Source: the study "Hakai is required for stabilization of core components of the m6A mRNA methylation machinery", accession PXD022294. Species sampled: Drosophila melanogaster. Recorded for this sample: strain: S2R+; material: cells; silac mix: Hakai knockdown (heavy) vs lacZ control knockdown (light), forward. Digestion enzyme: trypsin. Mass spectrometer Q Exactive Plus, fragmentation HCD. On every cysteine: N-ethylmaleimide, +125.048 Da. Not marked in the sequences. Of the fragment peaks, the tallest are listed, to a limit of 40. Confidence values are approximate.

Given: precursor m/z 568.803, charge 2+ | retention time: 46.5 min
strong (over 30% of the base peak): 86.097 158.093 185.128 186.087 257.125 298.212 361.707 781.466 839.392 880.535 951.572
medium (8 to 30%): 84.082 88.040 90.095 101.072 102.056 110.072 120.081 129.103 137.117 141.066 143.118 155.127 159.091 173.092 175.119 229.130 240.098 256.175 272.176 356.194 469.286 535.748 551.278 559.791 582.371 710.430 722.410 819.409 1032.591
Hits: no reliable match